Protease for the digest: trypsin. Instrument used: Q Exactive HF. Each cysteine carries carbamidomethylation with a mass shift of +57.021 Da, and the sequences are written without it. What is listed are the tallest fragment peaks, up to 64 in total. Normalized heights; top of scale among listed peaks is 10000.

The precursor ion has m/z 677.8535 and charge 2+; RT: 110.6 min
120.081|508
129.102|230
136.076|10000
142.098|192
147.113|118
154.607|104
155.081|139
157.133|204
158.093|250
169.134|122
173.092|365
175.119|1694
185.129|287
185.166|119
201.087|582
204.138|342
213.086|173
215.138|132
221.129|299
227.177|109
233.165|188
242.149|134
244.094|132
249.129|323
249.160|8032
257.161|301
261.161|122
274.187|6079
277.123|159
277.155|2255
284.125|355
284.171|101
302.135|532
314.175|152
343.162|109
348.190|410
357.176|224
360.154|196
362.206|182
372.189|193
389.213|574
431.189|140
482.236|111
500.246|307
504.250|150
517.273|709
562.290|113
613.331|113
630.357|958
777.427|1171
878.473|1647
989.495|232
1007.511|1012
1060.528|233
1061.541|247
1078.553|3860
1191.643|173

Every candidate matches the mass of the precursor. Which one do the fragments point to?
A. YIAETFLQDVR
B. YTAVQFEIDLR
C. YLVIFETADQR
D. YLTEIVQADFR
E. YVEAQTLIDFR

The peptide is YIAETFLQDVR (A). b and y ions matched to peaks: 12 for A, 2 for B, 4 for C, 4 for D and 2 for E.

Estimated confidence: 0.99
Assigned peaks: 175.119 y1, 274.187 y2, 389.213 y3, 517.273 y4, 630.357 y5, 777.427 y6, 878.473 y7, 1007.511 y8, 1078.553 y9, 1191.643 y10, 277.155 b2, 348.190 b3, 158.093 y1-NH3, 257.161 y2-NH3, 372.189 y3-NH3, 500.246 y4-NH3, 613.331 y5-NH3, 249.160 a2, 157.133 internal IA-CO, 173.092 internal AE-CO, 185.129 internal IA, 201.087 internal AE, 233.165 internal FL-CO, 242.149 internal LQ, 244.094 internal QD, 261.161 internal FL, 284.125 internal AET-H2O, 302.135 internal AET, 343.162 internal QDV, 357.176 internal LQD, 362.206 internal TFL, 120.081 imm. F, 136.076 imm. Y